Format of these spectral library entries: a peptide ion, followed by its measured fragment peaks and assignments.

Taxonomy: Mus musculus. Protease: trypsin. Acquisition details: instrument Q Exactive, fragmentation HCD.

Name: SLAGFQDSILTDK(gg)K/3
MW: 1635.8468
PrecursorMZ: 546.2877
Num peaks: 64
120.081 35 imm. F
128.107 2
129.102 14 y1-H2O
130.086 2 y1-NH3
136.075 15
143.117 2
147.113 4 y1
159.091 7
165.102 2
171.113 3
173.128 100 a2
175.118 6
177.102 6 int GF-CO
187.143 2
199.180 5 int IL-CO
201.123 35 b2
205.097 2 int GF
207.112 5
217.080 2 int TD
227.176 2 int IL
244.092 6 int QD
272.172 2
276.135 9 int FQ
286.139 8
293.160 3
297.677 5
333.156 2 int GFQ
358.170 4 int DK(gg)
371.232 5
389.249 33 y2
390.248 2
391.161 2 int FQD
399.224 2
404.189 2 int AGFQ
448.182 4 int GFQD
448.251 3
457.286 8
459.219 5 int TDK(gg)
461.267 2
477.743 2
495.296 2
504.276 13 y3
519.220 2
537.308 2
572.303 8 y9-H2O²⁺
588.237 2
594.346 16
605.323 36 y4
675.346 2
691.335 2
693.406 7
700.398 2 y5-H2O
701.898 3
718.407 39 y5
719.423 9
788.347 4
806.364 2 b8
831.491 8 y6
918.525 8 y7
954.476 3
1015.539 2 y8-H2O
1033.551 13 y8
1144.585 2 y9-NH3
1161.600 2 y9
Confidence in the match: 0.99

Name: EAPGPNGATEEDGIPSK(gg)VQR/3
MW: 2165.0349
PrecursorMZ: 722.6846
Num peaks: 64
155.081 4 int PG
173.092 5 a2
175.119 4 y1
199.180 2
201.087 2 b2
227.175 2
303.175 2 y2
366.176 4 int PGPN
386.227 1
402.247 4 y3
406.225 1 y6-NH3²⁺
414.737 68 y6²⁺
477.210 2
494.235 4 int PGPNGA
565.148 1
595.277 2
644.383 1 y4
650.187 2
665.853 2
666.854 4
669.523 8
669.691 21
669.856 19
674.191 2
674.363 5
674.526 3
677.031 10
677.199 36
677.366 28
681.870 1
682.037 3
682.208 3
684.539 3
684.709 15
684.876 21
691.980 2
713.955 2
714.376 1
717.351 1
724.324 3
731.419 8 y5
731.953 1
794.418 1
794.612 2
803.224 2
803.427 5
803.626 5
803.821 2
812.446 3
812.642 1
828.466 100 y6
853.367 6
968.390 4
983.482 8 y18²⁺
998.571 5 y8
1007.408 5
1008.396 2
1025.414 19
1110.508 3
1113.608 3 y9
1138.498 12
1157.544 5
1183.528 4
1225.490 4 b13
Confidence in the match: 0.99

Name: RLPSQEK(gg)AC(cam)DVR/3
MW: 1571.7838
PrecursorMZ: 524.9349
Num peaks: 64
115.050 2
120.080 6
129.066 2
129.102 6
133.043 2 imm. C(cam)
141.102 10
157.108 3 y1-H2O
158.092 2 y1-NH3
172.072 3
175.119 17 y1
225.169 2
227.151 2
232.076 2 int AC(cam)
242.197 8 a2
257.160 3 y2-NH3
270.191 30 b2
274.187 100 y2
282.666 3 b5-H2O²⁺
310.646 2 y5²⁺
314.182 2 int K(gg)A
354.178 2
389.212 11 y3
403.203 3
426.283 3 a4
431.715 6 y6²⁺
436.266 8 b4-H2O
440.239 2
448.750 2
453.293 6
454.277 17 b4
458.718 3
471.304 8
477.262 7 b7²⁺
480.916 2
481.250 3
486.921 17
500.254 2
505.928 14
513.263 2
518.930 3 precursor-H2O³⁺
519.281 2
542.783 4
549.244 40 y4
550.240 5
554.340 10 a5
582.337 27 b5
593.286 8
600.290 5
620.179 3
620.281 85 y5
622.296 5
628.802 7
650.306 2 b10²⁺
656.342 2
683.386 11 a6
711.378 34 b6
727.385 2
728.404 44
729.875 5
805.413 2
862.418 15 y6
863.411 3
991.464 13 y7
1024.547 2 b8
Confidence in the match: 0.99

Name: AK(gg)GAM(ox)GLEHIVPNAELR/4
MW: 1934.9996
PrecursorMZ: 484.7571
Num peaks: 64
157.133 13
158.092 13 y1-NH3
167.082 4
175.119 35 y1
207.627 5
212.103 35 int PN
214.119 8
238.118 17
244.645 10 y4²⁺
249.099 5 int EH-H2O
249.145 11
267.109 8 int EH
271.140 35
271.176 12 y2-NH3
288.203 100 y2
297.156 4 b2-NH3
314.182 12 b2
341.680 18 y6-NH3²⁺
350.191 31 y6²⁺
367.162 8
371.201 5 b3
380.192 12 b7²⁺
395.155 4
399.235 10 y3-H2O
417.246 54 y3
437.214 5 int GLEH
442.237 14 b4
452.735 8
456.225 5
470.267 5 y4-H2O
481.246 20
488.283 61 y4
499.250 16
513.246 83 b9²⁺
520.271 5
537.789 4
541.279 5
550.297 4
555.791 35
556.364 4
569.788 55 b10²⁺
585.303 16 y5-NH3
587.324 4
590.808 11
602.325 33 y5
605.330 15
613.295 12
619.322 50 b11²⁺
646.298 4 b6
649.364 8
665.858 8 y12-NH3²⁺
682.351 58 y6-NH3
699.379 57 y6
712.308 11
724.868 4 b13²⁺
781.421 13 y7-NH3
797.403 4
798.447 10 y7
803.909 8
825.394 11
888.423 18 b8
911.529 4 y8
924.459 14
1237.629 5 b11
Confidence in the match: 0.99

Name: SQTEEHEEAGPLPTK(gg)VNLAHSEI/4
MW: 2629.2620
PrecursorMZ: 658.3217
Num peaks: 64
181.060 38
183.149 17
199.071 21 b2-NH3
199.108 8 int PT
215.139 8
216.098 99 b2
216.133 12
217.081 19 int SE
243.134 18 y2-H2O
423.234 15 int PTK(gg)-H2O
436.229 7 int NLAH
441.246 19 int PTK(gg)
460.237 14
481.703 7
485.235 48 y4
488.268 7
490.702 18
497.198 18 int TEEH
512.318 7
531.787 19
535.296 7
540.311 20 int PTK(gg)V
540.715 16 b10-H2O²⁺
556.270 30 y5
587.299 15
589.243 8 b11-H2O²⁺
589.739 9 b11-NH3²⁺
596.308 24
598.247 25 b11²⁺
602.320 15
640.793 6
652.306 9
652.854 26 y11-H2O²⁺
661.855 100 y11²⁺
669.355 16 y6
715.407 7
751.375 7
755.284 16
783.398 65 y7
800.052 17
805.727 9 y21³⁺
826.321 21
838.475 17
864.464 7 y8-H2O
882.466 49 y8
883.335 65
970.366 9 b8
975.535 8
980.397 8
994.374 17
1041.411 7 b9
1045.374 7
1063.391 9
1065.485 8
1093.476 56
1098.434 34 b10
1099.424 16
1124.601 23 y9
1204.516 8
1225.656 16 y10
1290.586 9
1291.570 9
1308.583 21 b12
1322.704 50 y11
Confidence in the match: 0.99